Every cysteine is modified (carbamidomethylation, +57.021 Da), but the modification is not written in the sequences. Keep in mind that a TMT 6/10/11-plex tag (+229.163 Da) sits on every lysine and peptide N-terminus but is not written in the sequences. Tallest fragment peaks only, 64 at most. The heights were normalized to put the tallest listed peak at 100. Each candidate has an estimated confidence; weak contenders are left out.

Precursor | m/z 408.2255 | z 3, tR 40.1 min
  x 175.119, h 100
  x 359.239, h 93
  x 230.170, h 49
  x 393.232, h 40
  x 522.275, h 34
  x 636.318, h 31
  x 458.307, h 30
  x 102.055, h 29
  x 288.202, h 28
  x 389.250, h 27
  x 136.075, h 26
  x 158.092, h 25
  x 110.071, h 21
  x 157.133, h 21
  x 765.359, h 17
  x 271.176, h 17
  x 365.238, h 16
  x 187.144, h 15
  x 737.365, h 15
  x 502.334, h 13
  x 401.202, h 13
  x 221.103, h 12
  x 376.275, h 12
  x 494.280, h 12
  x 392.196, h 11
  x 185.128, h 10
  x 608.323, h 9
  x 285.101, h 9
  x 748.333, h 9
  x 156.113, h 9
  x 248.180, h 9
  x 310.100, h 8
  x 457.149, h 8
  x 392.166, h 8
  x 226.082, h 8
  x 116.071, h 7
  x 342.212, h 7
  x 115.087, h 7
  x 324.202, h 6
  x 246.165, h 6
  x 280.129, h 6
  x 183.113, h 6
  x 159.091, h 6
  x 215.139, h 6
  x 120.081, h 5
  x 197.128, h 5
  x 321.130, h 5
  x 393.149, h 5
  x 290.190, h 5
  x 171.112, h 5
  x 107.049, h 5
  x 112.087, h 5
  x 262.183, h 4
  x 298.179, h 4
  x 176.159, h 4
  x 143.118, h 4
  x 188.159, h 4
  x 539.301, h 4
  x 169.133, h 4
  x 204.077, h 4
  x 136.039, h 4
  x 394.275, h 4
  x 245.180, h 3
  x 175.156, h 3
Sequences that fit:
- YENEVALR: 99%
Modified residues: only the fixed ones
Formula: C51[13C]4H88N13[15N]O17
Cleavages seen: 7 of 7
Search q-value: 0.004
Source protein: Keratin, type I cytoskeletal 10 (KRT10, P13645)
Taxon: Homo sapiens
Peak annotations:
  x 175.119, h 100, id y1
  x 359.239, h 93, id y3
  x 230.170, h 49, id intact tag
  x 393.232, h 40, id b1
  x 522.275, h 34, id b2
  x 636.318, h 31, id b3
  x 458.307, h 30, id y4
  x 102.055, h 29, id imm E
  x 288.202, h 28, id y2
  x 389.250, h 27, id n/a
  x 136.075, h 26, id imm Y
  x 158.092, h 25, id y1-NH3
  x 110.071, h 21, id n/a
  x 157.133, h 21, id int. AL-CO
  x 765.359, h 17, id b4
  x 271.176, h 17, id y2-NH3
  x 365.238, h 16, id a1
  x 187.144, h 15, id n/a
  x 737.365, h 15, id a4
  x 502.334, h 13, id n/a
  x 401.202, h 13, id n/a
  x 221.103, h 12, id n/a
  x 376.275, h 12, id n/a
  x 494.280, h 12, id a2
  x 392.196, h 11, id n/a
  x 185.128, h 10, id int. AL
  x 608.323, h 9, id a3
  x 285.101, h 9, id n/a
  x 748.333, h 9, id b4-NH3
  x 156.113, h 9, id n/a
  x 248.180, h 9, id n/a
  x 310.100, h 8, id n/a
  x 457.149, h 8, id n/a
  x 392.166, h 8, id n/a
  x 226.082, h 8, id n/a
  x 116.071, h 7, id n/a
  x 342.212, h 7, id y3-NH3
  x 115.087, h 7, id n/a
  x 324.202, h 6, id n/a
  x 246.165, h 6, id n/a
  x 280.129, h 6, id n/a
  x 183.113, h 6, id n/a
  x 159.091, h 6, id n/a
  x 215.139, h 6, id n/a
  x 120.081, h 5, id n/a
  x 197.128, h 5, id n/a
  x 321.130, h 5, id n/a
  x 393.149, h 5, id n/a
  x 290.190, h 5, id n/a
  x 171.112, h 5, id int. VA
  x 107.049, h 5, id n/a
  x 112.087, h 5, id imm R-NH3
  x 262.183, h 4, id n/a
  x 298.179, h 4, id n/a
  x 176.159, h 4, id n/a
  x 143.118, h 4, id int. VA-CO
  x 188.159, h 4, id n/a
  x 539.301, h 4, id n/a
  x 169.133, h 4, id n/a
  x 204.077, h 4, id n/a
  x 136.039, h 4, id n/a
  x 394.275, h 4, id n/a
  x 245.180, h 3, id n/a
  x 175.156, h 3, id n/a

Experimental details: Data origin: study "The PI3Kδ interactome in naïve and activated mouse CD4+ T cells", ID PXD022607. The sample was obtained from Mus musculus. The sample: material: CD4+ T cell blasts; extract: streptavidin affinity purification; mixed: p110δ-AviTag vs control pull-down, unstimulated vs TCR-stimulated. Proteins were digested with trypsin. MS/MS on Q Exactive Plus, fragmentation by HCD.